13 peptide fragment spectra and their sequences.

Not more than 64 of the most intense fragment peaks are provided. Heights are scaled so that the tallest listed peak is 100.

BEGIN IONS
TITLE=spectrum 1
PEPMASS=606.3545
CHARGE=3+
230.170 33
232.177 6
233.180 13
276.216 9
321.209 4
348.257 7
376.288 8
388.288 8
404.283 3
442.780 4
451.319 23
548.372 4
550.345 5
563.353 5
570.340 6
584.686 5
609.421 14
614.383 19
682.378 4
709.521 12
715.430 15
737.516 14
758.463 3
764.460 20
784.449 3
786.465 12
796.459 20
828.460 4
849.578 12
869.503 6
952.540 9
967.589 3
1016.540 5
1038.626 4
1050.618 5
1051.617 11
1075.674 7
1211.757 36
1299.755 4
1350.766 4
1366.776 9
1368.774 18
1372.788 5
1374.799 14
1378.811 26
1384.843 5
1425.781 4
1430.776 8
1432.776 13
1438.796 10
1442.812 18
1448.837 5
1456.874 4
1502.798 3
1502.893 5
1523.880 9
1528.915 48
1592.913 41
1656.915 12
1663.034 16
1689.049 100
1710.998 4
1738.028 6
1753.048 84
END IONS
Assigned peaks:
m/z 442.780: b2^2
m/z 451.319: y1
m/z 614.383: y2
m/z 709.521: a1
m/z 715.430: y3
m/z 737.516: b1
m/z 786.465: y4
m/z 869.503: y5-64
m/z 967.589: b3-64
m/z 1016.540: y6-64
m/z 1038.626: b4-64
Assignment: (+304.21)-K(+304.21)M(+15.99)M(+15.99)ATYK(+304.21)
Assignment confidence: fairly high
Could also be: none close
Formula: C62[13C]21H140N12[15N]6O21S2
Calculated monoisotopic mass: 1816.0408 Da
Error: +0.5 ppm
Source protein: Succinate dehydrogenase [ubiquinone] iron-sulfur subunit, mitochondrial (Sdhb, Q9CQA3)

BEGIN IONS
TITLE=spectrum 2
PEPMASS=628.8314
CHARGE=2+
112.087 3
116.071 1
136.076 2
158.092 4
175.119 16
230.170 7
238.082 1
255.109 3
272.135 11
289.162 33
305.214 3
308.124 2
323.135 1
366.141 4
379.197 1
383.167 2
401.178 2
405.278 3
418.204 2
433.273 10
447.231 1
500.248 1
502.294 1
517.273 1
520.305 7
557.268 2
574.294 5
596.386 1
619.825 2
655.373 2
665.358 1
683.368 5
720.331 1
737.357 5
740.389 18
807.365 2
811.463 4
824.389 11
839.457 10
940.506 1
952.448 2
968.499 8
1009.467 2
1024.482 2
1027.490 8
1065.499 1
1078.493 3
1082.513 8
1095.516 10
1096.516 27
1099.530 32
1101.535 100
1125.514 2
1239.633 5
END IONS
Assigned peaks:
m/z 112.087: immonium R-17
m/z 136.076: immonium Y
m/z 158.092: y1-17
m/z 175.119: y1
m/z 272.135: y2-17
m/z 289.162: y2
m/z 305.214: intact tag
m/z 308.124: internal SYG
m/z 401.178: y3-17
m/z 405.278: a1
m/z 418.204: y3
m/z 433.273: b1
m/z 500.248: y4-17
m/z 502.294: b2-18
m/z 517.273: y4
m/z 520.305: b2
m/z 557.268: y5-17
m/z 574.294: y5
m/z 619.825: parent-18^2
m/z 655.373: a3
m/z 665.358: b3-18
m/z 683.368: b3
m/z 720.331: y6-17
m/z 737.357: y6
m/z 740.389: b4
m/z 807.365: y7-17
m/z 811.463: a5
m/z 824.389: y7
m/z 839.457: b5
m/z 940.506: a6
m/z 968.499: b6
Assignment: (+304.21)-QSYGVENR
Assignment confidence: high
Could also be: none close
Formula: C47[13C]7H86N14[15N]2O18
Calculated monoisotopic mass: 1255.6482 Da
Error: +0.1 ppm
Source protein: Retinoic acid-induced protein 3 (Gprc5a, Q8BHL4)

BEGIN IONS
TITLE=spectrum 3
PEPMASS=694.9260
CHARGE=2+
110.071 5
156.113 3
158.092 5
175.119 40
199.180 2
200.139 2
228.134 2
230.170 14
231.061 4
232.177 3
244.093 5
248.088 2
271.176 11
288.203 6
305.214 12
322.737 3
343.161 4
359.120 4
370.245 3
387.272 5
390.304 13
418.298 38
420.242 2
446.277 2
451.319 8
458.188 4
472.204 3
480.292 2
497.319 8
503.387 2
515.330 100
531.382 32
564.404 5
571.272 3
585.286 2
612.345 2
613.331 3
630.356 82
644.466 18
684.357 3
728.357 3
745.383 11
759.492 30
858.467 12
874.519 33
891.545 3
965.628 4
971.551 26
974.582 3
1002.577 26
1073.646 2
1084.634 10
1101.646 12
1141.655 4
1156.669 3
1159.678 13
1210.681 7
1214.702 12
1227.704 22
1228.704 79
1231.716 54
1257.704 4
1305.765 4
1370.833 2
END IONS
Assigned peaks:
m/z 158.092: y1-17
m/z 175.119: y1
m/z 200.139: internal QV-28
m/z 228.134: internal QV
m/z 231.061: internal DD
m/z 244.093: internal DQ
m/z 271.176: y2-17
m/z 288.203: y2
m/z 305.214: intact tag
m/z 343.161: internal DQV
m/z 359.120: internal DDQ
m/z 370.245: y3-17
m/z 387.272: y3
m/z 390.304: a1
m/z 418.298: b1
m/z 458.188: internal DDQV
m/z 472.204: internal IDDQ
m/z 497.319: y4-18
m/z 503.387: a2
m/z 515.330: y4
m/z 531.382: b2
m/z 612.345: y5-18
m/z 613.331: y5-17
m/z 630.356: y5
m/z 644.466: b3
m/z 728.357: y6-17
m/z 745.383: y6
m/z 759.492: b4
m/z 858.467: y7
m/z 874.519: b5
m/z 971.551: y8
m/z 974.582: a6
m/z 1002.577: b6
m/z 1073.646: a7
m/z 1101.646: b7
Assignment: (+304.21)-LLIDDQVLR
Assignment confidence: high
Could also be: none close
Formula: C56[13C]7H110N14[15N]2O18
Calculated monoisotopic mass: 1387.8360 Da
Error: +1.1 ppm
Source protein: Laminin subunit alpha-3 (Lama3, Q61789)

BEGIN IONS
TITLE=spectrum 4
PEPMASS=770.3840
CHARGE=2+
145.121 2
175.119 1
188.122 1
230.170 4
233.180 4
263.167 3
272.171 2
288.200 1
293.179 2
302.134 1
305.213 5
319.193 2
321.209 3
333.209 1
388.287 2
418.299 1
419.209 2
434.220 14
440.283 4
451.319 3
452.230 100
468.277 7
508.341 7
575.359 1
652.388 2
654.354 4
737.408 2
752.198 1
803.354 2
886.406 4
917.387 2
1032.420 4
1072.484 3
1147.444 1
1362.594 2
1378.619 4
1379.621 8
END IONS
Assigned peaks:
m/z 305.213: intact tag
m/z 440.283: a1
m/z 451.319: y1
m/z 468.277: b1
m/z 508.341: y2
m/z 654.354: b2
m/z 737.408: y4
m/z 803.354: b3
m/z 886.406: y5
m/z 917.387: b4
m/z 1032.420: b5
m/z 1072.484: y6
Assignment: [+304.2071]-YWC[+45.9877]NDGK[+304.2071]
Assignment confidence: fairly high
Could also be: none close

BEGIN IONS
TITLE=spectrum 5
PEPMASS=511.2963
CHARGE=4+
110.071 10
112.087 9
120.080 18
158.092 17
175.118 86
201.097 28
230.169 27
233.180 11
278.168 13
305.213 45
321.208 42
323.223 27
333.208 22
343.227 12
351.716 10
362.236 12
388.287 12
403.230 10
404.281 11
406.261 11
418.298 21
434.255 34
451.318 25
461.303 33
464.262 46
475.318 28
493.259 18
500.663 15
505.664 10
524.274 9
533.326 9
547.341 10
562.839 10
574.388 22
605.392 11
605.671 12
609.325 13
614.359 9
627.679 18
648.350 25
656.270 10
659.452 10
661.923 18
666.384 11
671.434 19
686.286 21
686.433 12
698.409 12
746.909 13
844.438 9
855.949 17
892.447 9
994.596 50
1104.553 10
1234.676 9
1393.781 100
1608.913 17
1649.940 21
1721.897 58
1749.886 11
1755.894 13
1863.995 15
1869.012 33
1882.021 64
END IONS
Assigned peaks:
m/z 112.087: immonium R-17
m/z 120.080: immonium F
m/z 158.092: y1-17
m/z 175.118: y1
m/z 305.213: intact tag
m/z 406.261: a1
m/z 434.255: b1
m/z 524.274: b6^2
m/z 533.326: b2
m/z 562.839: y7^2
m/z 609.325: b8^2
m/z 648.350: b3
m/z 746.909: y10-17^2
m/z 1104.553: b7
m/z 1608.913: y11
m/z 1649.940: b9
Assignment: (+304.21)-EVDRNEGLK(+304.21)FAR
Assignment confidence: high
Could also be: none close
Formula: C77[13C]14H150N22[15N]4O26
Calculated monoisotopic mass: 2041.1566 Da
Error: -0.2 ppm
Source protein: Ras-related protein Rab-18 (Rab18, P35293)

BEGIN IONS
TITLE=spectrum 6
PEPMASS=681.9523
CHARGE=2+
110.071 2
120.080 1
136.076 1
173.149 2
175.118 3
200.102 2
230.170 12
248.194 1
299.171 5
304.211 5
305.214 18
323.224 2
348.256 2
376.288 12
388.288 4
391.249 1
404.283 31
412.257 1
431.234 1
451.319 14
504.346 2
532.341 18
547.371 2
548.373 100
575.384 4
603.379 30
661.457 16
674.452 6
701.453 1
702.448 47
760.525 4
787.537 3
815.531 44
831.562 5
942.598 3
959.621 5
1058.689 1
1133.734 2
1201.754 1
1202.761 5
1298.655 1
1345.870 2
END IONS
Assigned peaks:
m/z 200.102: internal QA
m/z 299.171: internal QAV
m/z 305.214: intact tag
m/z 376.288: a1
m/z 404.283: b1
m/z 412.257: internal QAVI
m/z 451.319: y1
m/z 504.346: a2
m/z 532.341: b2
m/z 548.373: y2
m/z 575.384: a3
m/z 603.379: b3
m/z 661.457: y3
m/z 674.452: a4
m/z 702.448: b4
m/z 760.525: y4
m/z 787.537: a5
m/z 815.531: b5
m/z 831.562: y5
m/z 942.598: y6-17
m/z 959.621: y6
Assignment: (+304.21)-VQAVIPK(+304.21)
Assignment confidence: high
Could also be: none close
Formula: C51[13C]14H113N11[15N]4O15
Calculated monoisotopic mass: 1361.8892 Da
Error: +0.6 ppm
Source protein: Pulmonary surfactant-associated protein B (Sftpb, P50405)

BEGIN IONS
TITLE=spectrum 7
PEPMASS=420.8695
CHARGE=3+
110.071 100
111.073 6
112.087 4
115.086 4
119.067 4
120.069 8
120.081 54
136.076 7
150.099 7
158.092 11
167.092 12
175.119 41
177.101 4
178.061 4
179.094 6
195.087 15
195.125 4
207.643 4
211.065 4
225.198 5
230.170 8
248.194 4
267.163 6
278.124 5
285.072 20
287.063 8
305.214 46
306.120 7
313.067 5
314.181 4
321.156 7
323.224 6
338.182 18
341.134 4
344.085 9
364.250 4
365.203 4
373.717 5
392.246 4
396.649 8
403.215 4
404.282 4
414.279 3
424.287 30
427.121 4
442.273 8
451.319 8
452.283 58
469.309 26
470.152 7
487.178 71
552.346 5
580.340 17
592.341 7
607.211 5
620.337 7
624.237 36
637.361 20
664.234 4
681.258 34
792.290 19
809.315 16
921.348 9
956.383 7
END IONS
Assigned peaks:
m/z 110.071: immonium H
m/z 112.087: immonium R-17
m/z 120.081: immonium F
m/z 136.076: immonium Y
m/z 158.092: y1-17
m/z 167.092: internal GH-28
m/z 175.119: y1
m/z 195.087: internal GH
m/z 285.072: internal C[+45.9877]Y-28
m/z 287.063: internal HC[+45.9877]
m/z 305.214: intact tag
m/z 313.067: internal C[+45.9877]Y
m/z 321.156: y2-17
m/z 338.182: y2
m/z 341.134: y5^2
m/z 344.085: internal GHC[+45.9877]
m/z 396.649: y6-17^2
m/z 424.287: a1
m/z 452.283: b1
m/z 470.152: y3-17
m/z 487.178: y3
m/z 552.346: a2
m/z 580.340: b2
m/z 607.211: y4-17
m/z 620.337: b3-17
m/z 624.237: y4
m/z 637.361: b3
m/z 664.234: y5-17
m/z 681.258: y5
m/z 792.290: y6-17
m/z 809.315: y6
Assignment: [+304.2071]-FQGHC[+45.9877]YR
Assignment confidence: fairly high
Could also be: none close

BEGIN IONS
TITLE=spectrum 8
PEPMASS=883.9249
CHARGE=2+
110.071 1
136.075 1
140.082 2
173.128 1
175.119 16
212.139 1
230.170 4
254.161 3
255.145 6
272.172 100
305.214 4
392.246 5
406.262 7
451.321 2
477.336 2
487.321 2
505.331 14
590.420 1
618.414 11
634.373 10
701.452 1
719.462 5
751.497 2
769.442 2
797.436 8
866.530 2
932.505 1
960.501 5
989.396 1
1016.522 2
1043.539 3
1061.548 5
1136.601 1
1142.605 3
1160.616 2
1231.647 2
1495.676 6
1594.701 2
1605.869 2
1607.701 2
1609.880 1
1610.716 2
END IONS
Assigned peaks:
m/z 136.075: immonium Y
m/z 175.119: y1
m/z 254.161: y2-18
m/z 255.145: y2-17
m/z 272.172: y2
m/z 305.214: intact tag
m/z 392.246: b1
m/z 477.336: a2
m/z 487.321: b2-18
m/z 505.331: b2
m/z 634.373: b3
m/z 769.442: a4
m/z 797.436: b4
m/z 932.505: a5
m/z 960.501: b5
m/z 1043.539: b6-18
m/z 1061.548: b6
m/z 1142.605: b7-18
m/z 1160.616: b7
m/z 1231.647: b8
m/z 1495.676: b10
Assignment: [+304.2071]-SLEYYTVAC[+45.9877]DPR
Assignment confidence: fairly high
Could also be: none close

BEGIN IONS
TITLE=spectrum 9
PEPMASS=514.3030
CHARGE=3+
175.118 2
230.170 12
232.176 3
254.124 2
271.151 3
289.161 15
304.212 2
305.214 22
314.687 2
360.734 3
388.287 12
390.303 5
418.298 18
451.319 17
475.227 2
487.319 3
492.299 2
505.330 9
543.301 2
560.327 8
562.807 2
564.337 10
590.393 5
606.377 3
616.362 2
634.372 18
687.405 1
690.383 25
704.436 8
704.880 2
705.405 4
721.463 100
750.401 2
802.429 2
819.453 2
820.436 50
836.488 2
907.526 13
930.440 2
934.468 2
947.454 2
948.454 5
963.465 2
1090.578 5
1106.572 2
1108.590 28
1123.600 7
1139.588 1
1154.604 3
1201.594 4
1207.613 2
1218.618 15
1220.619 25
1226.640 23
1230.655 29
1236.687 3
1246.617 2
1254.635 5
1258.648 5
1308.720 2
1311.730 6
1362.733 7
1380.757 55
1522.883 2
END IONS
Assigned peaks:
m/z 271.151: internal NR
m/z 304.212: y2^2
m/z 305.214: intact tag
m/z 390.303: a1
m/z 418.298: b1
m/z 451.319: y1
m/z 487.319: b2-18
m/z 505.330: b2
m/z 590.393: y2-17
m/z 606.377: a3
m/z 616.362: b3-18
m/z 634.372: b3
m/z 687.405: b4-18
m/z 704.436: y3-17
m/z 705.405: b4
m/z 721.463: y3
m/z 802.429: b5-18
m/z 820.436: b5
m/z 836.488: y4
m/z 907.526: y5
m/z 1090.578: b7
m/z 1106.572: y7-17
m/z 1123.600: y7
Assignment: (+304.21)-LSEADNRK(+304.21)
Assignment confidence: high
Could also be: none close
Formula: C53[13C]14H115N15[15N]4O21
Calculated monoisotopic mass: 1539.8866 Da
Error: +0.4 ppm
Source protein: Translocon-associated protein subunit gamma (Ssr3, Q9DCF9)

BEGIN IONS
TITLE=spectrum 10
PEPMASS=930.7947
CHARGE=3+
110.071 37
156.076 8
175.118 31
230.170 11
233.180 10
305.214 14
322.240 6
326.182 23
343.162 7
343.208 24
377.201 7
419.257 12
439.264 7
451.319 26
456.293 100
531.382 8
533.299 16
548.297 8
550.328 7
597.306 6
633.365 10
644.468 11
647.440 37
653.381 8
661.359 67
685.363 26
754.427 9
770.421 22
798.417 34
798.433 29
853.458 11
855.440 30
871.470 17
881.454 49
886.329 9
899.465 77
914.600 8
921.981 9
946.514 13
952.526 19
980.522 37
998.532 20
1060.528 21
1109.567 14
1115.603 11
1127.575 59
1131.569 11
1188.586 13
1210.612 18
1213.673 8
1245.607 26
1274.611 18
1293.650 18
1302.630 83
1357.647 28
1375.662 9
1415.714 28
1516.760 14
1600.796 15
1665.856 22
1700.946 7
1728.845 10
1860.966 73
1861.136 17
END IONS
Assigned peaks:
m/z 110.071: immonium H
m/z 175.118: y1
m/z 305.214: intact tag
m/z 326.182: y3-17
m/z 343.162: internal IGGD
m/z 343.208: y3
m/z 419.257: b1
m/z 439.264: y4-17
m/z 456.293: y4
m/z 533.299: b2
m/z 633.365: a3
m/z 661.359: b3
m/z 685.363: y7
m/z 770.421: a4
m/z 798.417: b4
m/z 871.470: a5
m/z 881.454: b5-18
m/z 899.465: b5
m/z 980.522: b6-18
m/z 998.532: b6
m/z 1060.528: y10
m/z 1109.567: b7-18
m/z 1127.575: b7
m/z 1131.569: y11
m/z 1188.586: y12
m/z 1210.612: b8-64
m/z 1245.607: y13
m/z 1274.611: b8
m/z 1302.630: y14
m/z 1357.647: b9-18
m/z 1375.662: b9
m/z 1415.714: y15
m/z 1516.760: y16
m/z 1728.845: y18-64
Assignment: [+304.2071]-NNQHTVEM[+15.9949]TLGGGAC[+45.9877]IIGGDLPAR
Assignment confidence: fairly high
Could also be: none close

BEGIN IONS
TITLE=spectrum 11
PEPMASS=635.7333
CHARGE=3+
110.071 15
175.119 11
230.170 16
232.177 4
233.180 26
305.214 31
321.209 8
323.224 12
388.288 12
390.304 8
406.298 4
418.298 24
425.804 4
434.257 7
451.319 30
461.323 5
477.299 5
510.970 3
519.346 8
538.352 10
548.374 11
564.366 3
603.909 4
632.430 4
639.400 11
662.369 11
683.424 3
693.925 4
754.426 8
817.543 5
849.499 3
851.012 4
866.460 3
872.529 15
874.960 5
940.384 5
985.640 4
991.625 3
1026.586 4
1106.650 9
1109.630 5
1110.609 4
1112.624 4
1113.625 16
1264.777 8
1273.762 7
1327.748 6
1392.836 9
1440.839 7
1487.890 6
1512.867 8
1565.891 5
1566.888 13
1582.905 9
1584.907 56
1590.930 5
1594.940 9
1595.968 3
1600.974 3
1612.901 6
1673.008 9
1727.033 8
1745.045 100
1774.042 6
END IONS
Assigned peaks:
m/z 305.214: intact tag
m/z 390.304: a1
m/z 418.298: b1
m/z 451.319: y1
m/z 519.346: b2
m/z 538.352: y2
m/z 632.430: b3
m/z 639.400: y3
m/z 693.925: y7^2
m/z 754.426: y4
m/z 1273.762: y6
m/z 1487.890: y8
Assignment: (+304.21)-LTISK(+304.21)DTSK(+304.21)
Assignment confidence: high
Could also be: none close
Formula: C66[13C]21H152N14[15N]6O25
Calculated monoisotopic mass: 1904.1764 Da
Error: +0.9 ppm
Source protein: Immunoglobulin heavy variable 8-8 (Ighv8-8, A0A0A6YXQ0)

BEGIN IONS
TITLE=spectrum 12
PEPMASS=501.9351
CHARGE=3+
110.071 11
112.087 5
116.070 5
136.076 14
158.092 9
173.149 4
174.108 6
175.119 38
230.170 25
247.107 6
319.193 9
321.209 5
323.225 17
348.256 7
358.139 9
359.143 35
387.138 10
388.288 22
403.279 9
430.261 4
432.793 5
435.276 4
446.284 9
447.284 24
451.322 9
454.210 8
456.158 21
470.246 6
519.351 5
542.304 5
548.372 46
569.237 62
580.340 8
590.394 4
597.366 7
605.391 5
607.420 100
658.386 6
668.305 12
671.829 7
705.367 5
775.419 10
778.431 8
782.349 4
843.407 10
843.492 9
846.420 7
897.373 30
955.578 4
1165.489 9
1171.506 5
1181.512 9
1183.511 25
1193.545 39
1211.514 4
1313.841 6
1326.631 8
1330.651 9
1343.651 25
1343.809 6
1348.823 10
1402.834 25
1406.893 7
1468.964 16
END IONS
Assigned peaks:
m/z 112.087: immonium R-17
m/z 158.092: y1-17
m/z 175.119: y1
m/z 454.210: b1
m/z 569.237: b2
m/z 590.394: y2-17
m/z 607.420: y2
m/z 668.305: b3
m/z 782.349: b4
m/z 897.373: b5
Assignment: [+304.2071]-C[+45.9877]DVNDK[+304.2071]R
Assignment confidence: fairly high
Could also be: none close
Source protein: Ras-related protein Rab-8A (Rab8a, P55258)

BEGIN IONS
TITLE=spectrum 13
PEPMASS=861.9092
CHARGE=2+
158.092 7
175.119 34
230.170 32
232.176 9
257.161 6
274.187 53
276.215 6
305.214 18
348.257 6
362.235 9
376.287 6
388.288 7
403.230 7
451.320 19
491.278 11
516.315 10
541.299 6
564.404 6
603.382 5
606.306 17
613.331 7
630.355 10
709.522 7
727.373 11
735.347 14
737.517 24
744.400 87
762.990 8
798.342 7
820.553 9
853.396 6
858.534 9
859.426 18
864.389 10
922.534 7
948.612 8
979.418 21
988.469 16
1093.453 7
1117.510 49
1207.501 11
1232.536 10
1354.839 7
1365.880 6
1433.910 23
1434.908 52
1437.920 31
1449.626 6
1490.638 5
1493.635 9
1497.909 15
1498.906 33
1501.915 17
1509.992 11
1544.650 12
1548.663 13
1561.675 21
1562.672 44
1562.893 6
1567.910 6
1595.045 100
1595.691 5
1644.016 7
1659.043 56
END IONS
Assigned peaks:
m/z 158.092: y1-17
m/z 175.119: y1
m/z 257.161: y2-17
m/z 274.187: y2
m/z 305.214: intact tag
m/z 362.235: b1
m/z 403.230: y3
m/z 491.278: b2
m/z 516.315: y4
m/z 606.306: b3
m/z 613.331: y5-17
m/z 630.355: y5
m/z 727.373: y6-17
m/z 735.347: b4
m/z 744.400: y6
m/z 853.396: parent-17^2
m/z 859.426: y7
m/z 864.389: b5
m/z 979.418: b6
m/z 988.469: y8
m/z 1093.453: b7
m/z 1117.510: y9
m/z 1207.501: b8
m/z 1232.536: y10
m/z 1449.626: b10
Assignment: (+304.21)-GEDEEDNNLEVR
Assignment confidence: high
Could also be: none close
Formula: C63[13C]7H112N18[15N]2O30
Calculated monoisotopic mass: 1721.8029 Da
Error: +0.6 ppm
Source protein: Dolichyl-diphosphooligosaccharide--protein glycosyltransferase subunit 1 (Rpn1, Q91YQ5)

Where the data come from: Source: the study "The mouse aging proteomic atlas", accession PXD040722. The sample was sourced from Mus musculus. enzyme=trypsin. Spectra from Orbitrap Fusion Lumos.